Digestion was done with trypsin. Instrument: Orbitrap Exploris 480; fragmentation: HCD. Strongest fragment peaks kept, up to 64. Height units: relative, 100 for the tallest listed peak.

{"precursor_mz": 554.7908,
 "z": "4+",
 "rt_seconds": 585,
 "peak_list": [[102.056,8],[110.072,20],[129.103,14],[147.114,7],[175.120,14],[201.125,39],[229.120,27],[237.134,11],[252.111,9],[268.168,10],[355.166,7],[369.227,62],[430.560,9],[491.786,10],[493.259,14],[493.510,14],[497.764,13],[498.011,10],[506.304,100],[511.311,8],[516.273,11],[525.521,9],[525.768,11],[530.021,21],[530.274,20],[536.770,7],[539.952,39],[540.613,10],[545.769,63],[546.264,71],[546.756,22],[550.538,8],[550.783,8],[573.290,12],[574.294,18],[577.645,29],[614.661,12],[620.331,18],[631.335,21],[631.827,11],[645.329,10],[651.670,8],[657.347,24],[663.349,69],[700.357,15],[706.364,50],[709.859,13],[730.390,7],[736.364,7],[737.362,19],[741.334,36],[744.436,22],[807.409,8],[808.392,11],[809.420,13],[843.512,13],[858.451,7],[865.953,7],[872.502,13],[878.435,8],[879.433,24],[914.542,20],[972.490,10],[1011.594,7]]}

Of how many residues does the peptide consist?
It contains 19 residues.

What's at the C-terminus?
Arginine, i.e. R.

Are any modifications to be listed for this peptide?
Nope.

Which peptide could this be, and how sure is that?
VEEQLAKEGTSREELGRER
Conf.: 0.99

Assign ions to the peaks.
102.056 [imm E] | 175.120 [y1] | 201.125 [a2] | 229.120 [b2] | 430.560 [y11+++] | 497.764 [y17++++] | 498.011 [y17++++ isotope] | 516.273 [y13+++] | 530.021 [y18++++] | 530.274 [y18++++ isotope] | 539.952 [y14+++] | 550.538 [prec-NH3++++] | 577.645 [y15+++] | 620.331 [y16+++] | 645.329 [y11++] | 663.349 [y17+++] | 706.364 [y18+++] | 709.859 [y12++] | 809.420 [y14++] | 865.953 [y15++]
Probably mixed in: HNQVFDPPR [z=2] - 252.111 [b2] | 369.227 [y3] | 730.390 [y6] | 741.334 [b6] | 858.451 [y7] | 972.490 [y8]